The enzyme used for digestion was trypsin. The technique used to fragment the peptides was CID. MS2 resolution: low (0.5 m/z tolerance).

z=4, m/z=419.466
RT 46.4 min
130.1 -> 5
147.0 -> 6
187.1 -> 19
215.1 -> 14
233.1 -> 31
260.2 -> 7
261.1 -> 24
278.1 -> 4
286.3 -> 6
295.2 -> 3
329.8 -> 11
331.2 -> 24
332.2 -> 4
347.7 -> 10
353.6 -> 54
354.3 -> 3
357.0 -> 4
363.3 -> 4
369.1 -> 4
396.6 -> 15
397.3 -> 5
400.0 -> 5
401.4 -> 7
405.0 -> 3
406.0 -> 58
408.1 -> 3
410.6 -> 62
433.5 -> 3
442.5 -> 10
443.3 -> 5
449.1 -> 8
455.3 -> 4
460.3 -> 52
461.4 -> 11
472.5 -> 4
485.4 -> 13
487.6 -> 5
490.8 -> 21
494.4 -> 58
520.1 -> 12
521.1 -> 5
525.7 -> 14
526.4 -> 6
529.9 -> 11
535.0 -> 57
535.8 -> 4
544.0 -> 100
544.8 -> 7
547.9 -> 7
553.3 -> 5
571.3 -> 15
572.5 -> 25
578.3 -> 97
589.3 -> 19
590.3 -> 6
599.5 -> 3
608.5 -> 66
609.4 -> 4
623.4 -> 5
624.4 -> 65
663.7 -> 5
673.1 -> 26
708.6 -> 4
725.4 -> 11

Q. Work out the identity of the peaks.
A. 147.0 (y(1)), 260.2 (y(2)), 331.2 (y(3)), 460.3 (y(4)), 589.3 (y(5)), 215.1 (b(2)), 494.4 (b(8) 2+), 544.0 (b(9) 2+), 608.5 (b(10) 2+), 406.0 (b(10) 3+), 673.1 (b(11) 2+), 571.3 (y(5)-H2O), 455.3 (b(4)-NH3), 485.4 (b(8)-H2O 2+), 535.0 (b(9)-H2O 2+), 187.1 (a(2)), 461.4 (y(4) isotope), 590.3 (y(5) isotope)

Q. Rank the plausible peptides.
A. VDRTQHYSVEEAIK (confident)

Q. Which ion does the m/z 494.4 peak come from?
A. m/z 494.4, ion b(8) 2+, the first 8 residues (VDRTQHYS), charge 2+.

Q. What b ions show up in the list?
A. b2, b8, b9, b10 and b11.